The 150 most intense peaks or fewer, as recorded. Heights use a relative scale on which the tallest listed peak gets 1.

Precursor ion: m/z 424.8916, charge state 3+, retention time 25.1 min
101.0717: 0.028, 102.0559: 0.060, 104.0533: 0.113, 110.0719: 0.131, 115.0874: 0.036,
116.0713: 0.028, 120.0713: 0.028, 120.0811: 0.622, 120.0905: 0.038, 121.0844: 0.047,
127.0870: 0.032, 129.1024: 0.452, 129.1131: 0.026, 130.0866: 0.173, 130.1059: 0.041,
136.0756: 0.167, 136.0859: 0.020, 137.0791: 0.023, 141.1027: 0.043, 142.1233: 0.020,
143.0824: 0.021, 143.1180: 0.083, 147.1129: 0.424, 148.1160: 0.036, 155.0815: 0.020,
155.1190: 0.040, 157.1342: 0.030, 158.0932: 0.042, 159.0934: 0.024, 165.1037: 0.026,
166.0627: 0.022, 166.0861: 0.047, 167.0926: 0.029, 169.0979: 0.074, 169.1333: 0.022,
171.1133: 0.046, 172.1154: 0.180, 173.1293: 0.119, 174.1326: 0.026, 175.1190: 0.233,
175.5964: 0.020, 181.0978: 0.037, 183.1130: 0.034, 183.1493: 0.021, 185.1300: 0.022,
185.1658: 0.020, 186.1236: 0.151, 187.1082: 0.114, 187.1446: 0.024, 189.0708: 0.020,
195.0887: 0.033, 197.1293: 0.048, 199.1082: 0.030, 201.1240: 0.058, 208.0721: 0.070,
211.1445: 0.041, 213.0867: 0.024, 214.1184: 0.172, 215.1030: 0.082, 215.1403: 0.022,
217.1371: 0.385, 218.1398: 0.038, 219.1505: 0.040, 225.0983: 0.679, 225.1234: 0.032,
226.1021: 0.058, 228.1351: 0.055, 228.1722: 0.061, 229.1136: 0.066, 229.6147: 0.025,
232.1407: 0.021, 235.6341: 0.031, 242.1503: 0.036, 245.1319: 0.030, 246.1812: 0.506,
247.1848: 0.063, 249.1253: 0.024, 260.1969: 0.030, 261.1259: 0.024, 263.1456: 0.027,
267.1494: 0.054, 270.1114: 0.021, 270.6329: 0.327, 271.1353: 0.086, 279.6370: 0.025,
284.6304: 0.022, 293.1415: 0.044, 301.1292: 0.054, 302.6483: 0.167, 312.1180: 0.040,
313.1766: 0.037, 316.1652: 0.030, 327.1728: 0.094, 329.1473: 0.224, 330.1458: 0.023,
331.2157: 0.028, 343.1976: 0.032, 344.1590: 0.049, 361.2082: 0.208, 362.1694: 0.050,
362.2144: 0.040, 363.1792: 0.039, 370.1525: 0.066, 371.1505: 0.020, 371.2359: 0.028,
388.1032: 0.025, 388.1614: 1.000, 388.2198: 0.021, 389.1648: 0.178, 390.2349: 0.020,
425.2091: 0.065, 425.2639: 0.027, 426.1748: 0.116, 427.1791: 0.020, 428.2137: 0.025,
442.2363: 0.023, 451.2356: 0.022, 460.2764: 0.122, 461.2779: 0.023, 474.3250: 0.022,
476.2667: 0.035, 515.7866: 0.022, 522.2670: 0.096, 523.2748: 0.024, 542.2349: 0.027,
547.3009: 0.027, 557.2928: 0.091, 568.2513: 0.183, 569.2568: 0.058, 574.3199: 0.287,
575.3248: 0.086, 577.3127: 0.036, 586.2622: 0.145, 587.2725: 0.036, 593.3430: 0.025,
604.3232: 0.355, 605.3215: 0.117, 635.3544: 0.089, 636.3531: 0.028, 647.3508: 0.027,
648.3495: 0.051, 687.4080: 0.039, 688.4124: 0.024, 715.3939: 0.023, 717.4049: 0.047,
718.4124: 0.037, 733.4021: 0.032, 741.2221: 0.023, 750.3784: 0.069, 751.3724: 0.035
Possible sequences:
- SHYPTLNVDVK: 99%
Mods: none; Mass error: +1.5 ppm; Intensity explained: 46%; Cleavages seen: 8 of 10; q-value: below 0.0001; Protein match: Adenylosuccinate synthetase (EmuJ_001056900, A0A068YL28); Protein's organism: Echinococcus multilocularis; Measured neutral mass: 1271.653 Da; Order not fixed by the main ion series: S1-H2, P4-T5
Annotated peaks: {"110.0719": "immonium H", "129.1024": "y1-H2O+", "130.0866": "y1-NH3+", "130.1059": "y1-H2O+ M+1", "136.0756": "immonium Y", "137.0791": "immonium Y M+1", "147.1129": "y1+", "148.1160": "y1+ M+1", "225.0983": "b2+", "226.1021": "b2+ M+1", "228.1722": "y2-H2O+", "246.1812": "y2+", "247.1848": "y2+ M+1", "284.6304": "b5-H2O++", "329.1473": "internal NVD", "343.1976": "y3-H2O+", "344.1590": "internal YPT-H2O", "361.2082": "y3+", "362.1694": "internal YPT", "362.2144": "y3+ M+1", "370.1525": "b3-H2O+", "388.1614": "b3+", "389.1648": "b3+ M+1", "428.2137": "internal NVDV", "460.2764": "y4+", "461.2779": "y4+ M+1", "515.7866": "y9-H2O++", "557.2928": "y5-NH3+", "568.2513": "b5-H2O+", "569.2568": "b5-H2O+ M+1", "574.3199": "y5+", "575.3248": "y5+ M+1", "586.2622": "b5+", "687.4080": "y6+", "688.4124": "y6+ M+1"}

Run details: organism=Echinococcus multilocularis. Sample conditions: material: metacestode vesicle tissue; method: nanoLC C18, Q Exactive, data-dependent label-free. Proteins were digested with trypsin. Fragmentation = HCD.